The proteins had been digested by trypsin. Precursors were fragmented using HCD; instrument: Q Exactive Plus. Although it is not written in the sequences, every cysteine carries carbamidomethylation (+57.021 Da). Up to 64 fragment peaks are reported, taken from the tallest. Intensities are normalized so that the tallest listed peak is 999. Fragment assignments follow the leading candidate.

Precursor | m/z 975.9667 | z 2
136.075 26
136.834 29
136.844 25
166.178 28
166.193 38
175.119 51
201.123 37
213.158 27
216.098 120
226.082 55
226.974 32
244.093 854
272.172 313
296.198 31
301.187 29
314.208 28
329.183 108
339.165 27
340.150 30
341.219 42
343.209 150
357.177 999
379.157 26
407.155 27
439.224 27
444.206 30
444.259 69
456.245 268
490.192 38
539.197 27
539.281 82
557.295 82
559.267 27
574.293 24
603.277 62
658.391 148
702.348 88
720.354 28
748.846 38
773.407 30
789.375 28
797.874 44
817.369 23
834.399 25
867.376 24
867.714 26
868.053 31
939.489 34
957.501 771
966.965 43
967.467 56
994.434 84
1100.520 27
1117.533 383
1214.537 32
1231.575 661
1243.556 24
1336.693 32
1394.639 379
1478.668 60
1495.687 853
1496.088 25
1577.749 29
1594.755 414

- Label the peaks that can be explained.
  {"Imm-Y": 136.075, "y(1)": 175.119, "internal-VT": 201.123, "internal-IV": 213.158, "a(2)": 216.098, "b(2)-H2O": 226.082, "b(2)": 244.093, "y(2)": 272.172, "internal-IVT-H2O": 296.198, "internal-IVT": 314.208, "a(3)": 329.183, "b(3)-H2O": 339.165, "b(3)-NH3": 340.150, "y(3)": 343.209, "b(3)": 357.177, "b(4)-NH3": 439.224, "y(4)": 444.259, "b(4)": 456.245, "b(5)-H2O": 539.281, "b(5)": 557.295, "y(10)++": 559.267, "y(6)": 658.391, "b(6)-H2O": 702.348, "b(6)": 720.354, "y(14)-NH3++": 789.375, "y(14)++": 797.874, "b(7)-NH3": 817.369, "b(7)": 834.399, "y(9)-H2O": 939.489, "y(9)": 957.501, "precursor-H2O++": 966.965, "precursor-H2O++ iso1": 967.467, "b(8)": 994.434, "y(10)": 1117.533, "y(11)-NH3": 1214.537, "y(11)": 1231.575, "y(12)": 1394.639, "y(13)-NH3": 1478.668, "y(13)": 1495.687, "y(14)": 1594.755}

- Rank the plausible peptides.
  NEIVTYNCPSDTLTAPR
Estimated probability: 0.99

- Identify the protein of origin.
  Fibronectin type-III domain-containing protein (WBGene00107389, A0A8R1UDF7, Pristionchus pacificus), residues 127 to 143.

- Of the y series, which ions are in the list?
  y1, y2, y3, y4, y6, y9, y10, y11, y12, y13 and y14.

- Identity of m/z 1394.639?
  Peak at m/z 1394.639, assigned y(12): the last 12 residues (YNCPSDTLTAPR), charge 1+.

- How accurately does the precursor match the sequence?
  Against the calculated m/z of 975.9649, the error is +1.8 ppm.